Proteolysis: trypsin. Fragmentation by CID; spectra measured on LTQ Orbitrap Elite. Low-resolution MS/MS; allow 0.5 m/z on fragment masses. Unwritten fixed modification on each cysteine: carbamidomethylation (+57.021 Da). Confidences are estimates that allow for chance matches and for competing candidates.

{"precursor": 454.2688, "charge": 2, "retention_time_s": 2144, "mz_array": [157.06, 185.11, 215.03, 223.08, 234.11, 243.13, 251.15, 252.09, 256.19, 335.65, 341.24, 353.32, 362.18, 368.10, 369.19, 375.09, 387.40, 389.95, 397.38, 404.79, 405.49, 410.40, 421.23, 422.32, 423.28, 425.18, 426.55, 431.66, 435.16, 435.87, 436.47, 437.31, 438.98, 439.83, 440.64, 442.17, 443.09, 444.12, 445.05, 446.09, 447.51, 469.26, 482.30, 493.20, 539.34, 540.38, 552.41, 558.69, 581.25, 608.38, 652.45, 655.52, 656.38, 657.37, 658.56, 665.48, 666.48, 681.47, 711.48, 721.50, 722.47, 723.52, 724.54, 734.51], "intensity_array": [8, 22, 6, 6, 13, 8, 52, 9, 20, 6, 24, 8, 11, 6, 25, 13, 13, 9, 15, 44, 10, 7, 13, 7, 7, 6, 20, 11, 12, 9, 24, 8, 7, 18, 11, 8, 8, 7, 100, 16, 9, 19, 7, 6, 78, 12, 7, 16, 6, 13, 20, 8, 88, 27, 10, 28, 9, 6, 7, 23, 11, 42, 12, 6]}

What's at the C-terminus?
Residue: arginine (R).

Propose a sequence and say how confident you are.
LAAIGEATR[Label:13C(6)] (99%)

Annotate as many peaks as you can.
m/z 157.06: a2
m/z 185.11: b2
m/z 256.19: b3
m/z 353.32: y3
m/z 369.19: b4
m/z 445.05: prec-H2O 2+
m/z 482.30: y4
m/z 539.34: y5
m/z 540.38: y5 M+1
m/z 608.38: b7-H2O
m/z 652.45: y6
m/z 723.52: y7
m/z 724.54: y7 M+1

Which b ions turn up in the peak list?
b2, b3 and b4.

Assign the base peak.
m/z 445.05 represents prec-H2O 2+, namely the whole peptide after loss of water.